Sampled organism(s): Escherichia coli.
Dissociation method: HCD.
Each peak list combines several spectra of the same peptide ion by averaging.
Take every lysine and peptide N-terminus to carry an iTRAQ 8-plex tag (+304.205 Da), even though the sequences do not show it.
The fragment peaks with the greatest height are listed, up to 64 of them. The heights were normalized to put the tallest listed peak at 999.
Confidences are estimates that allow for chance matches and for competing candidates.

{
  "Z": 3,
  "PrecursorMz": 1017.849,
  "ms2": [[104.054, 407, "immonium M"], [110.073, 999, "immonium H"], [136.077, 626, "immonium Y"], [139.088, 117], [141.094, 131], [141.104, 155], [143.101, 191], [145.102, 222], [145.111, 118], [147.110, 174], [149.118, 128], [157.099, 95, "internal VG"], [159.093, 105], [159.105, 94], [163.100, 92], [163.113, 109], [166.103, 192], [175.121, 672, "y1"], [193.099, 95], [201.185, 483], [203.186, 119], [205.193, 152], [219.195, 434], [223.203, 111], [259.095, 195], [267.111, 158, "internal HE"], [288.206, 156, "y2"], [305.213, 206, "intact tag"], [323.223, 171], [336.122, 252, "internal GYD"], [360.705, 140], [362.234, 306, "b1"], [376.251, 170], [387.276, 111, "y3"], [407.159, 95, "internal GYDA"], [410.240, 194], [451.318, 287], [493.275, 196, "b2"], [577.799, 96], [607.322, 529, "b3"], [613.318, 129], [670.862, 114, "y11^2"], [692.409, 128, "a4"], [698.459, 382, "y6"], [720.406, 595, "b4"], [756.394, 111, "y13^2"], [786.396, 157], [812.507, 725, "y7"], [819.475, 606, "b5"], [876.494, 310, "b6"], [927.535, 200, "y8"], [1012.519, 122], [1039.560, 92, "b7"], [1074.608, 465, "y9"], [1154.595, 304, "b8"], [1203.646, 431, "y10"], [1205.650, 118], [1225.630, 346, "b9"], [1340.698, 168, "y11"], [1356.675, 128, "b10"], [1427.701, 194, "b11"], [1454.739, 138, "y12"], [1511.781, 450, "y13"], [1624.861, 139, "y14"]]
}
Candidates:
1) GMNLVGYDAMAIGNHEFDNPLTVLR	0.99
Modified residues: only the fixed ones | Monoisotopic mass: 3050.5261 Da | Share of listed intensity explained: 68% | Protein: Protein UshA (ushA, P07024) | Residues: 103-127 | Taxon: Escherichia coli | Stretches of unproven order: P20-T22